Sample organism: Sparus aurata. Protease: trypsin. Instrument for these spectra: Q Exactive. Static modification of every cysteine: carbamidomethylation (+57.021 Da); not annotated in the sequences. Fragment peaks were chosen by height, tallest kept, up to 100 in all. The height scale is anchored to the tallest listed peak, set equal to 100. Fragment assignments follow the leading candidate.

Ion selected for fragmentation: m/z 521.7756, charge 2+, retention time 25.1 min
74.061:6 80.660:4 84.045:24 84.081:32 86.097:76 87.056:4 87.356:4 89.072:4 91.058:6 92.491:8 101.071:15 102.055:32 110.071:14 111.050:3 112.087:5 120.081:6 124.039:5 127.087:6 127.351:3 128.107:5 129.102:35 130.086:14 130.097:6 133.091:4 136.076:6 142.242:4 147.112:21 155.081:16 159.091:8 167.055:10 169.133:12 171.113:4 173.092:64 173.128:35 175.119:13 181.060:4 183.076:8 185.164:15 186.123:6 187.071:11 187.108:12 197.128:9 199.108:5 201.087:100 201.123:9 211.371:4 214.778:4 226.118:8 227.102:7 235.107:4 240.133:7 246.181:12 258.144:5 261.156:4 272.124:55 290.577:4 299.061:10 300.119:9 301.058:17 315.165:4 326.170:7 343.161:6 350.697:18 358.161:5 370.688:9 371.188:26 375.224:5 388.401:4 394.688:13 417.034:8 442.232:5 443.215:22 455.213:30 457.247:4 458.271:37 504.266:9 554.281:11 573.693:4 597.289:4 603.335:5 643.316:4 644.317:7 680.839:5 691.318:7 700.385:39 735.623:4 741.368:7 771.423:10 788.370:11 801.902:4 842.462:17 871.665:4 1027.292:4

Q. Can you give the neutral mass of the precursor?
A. Neutral mass = 2 × (m/z − 1.00728) = 1041.537 Da.

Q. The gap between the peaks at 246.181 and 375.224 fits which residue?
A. The difference is 129.043, which corresponds to glutamate (E), residue mass 129.043.

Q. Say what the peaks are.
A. 147.112 is y(1), 246.181 is y(2), 375.224 is y(3), 504.266 is y(4), 603.335 is y(5), 700.385 is y(6), 350.697 is y(6)(2+), 771.423 is y(7), 842.462 is y(8), 201.087 is b(2), 272.124 is b(3), 343.161 is b(4), 129.102 is y(1)-H2O, 130.086 is y(1)-NH3, 183.076 is b(2)-H2O, 173.092 is a(2), 315.165 is a(4), 240.133 is int AAP, 326.170 is int PVE, 358.161 is int VEE, 455.213 is int PVEE, 554.281 is int PVEEV, 84.045 is imm(E-H2O), 84.081 is imm(K-NH3), 102.055 is imm(E)

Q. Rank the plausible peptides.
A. AEAAPVEEVK (0.99)

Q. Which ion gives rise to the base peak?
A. Peak m/z 201.087 -> b(2): the first 2 residues (AE), charge 1+.

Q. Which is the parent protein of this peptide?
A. OCIA domain containing 2 (OCIAD2, A0A671YB54), residues 163 to 172.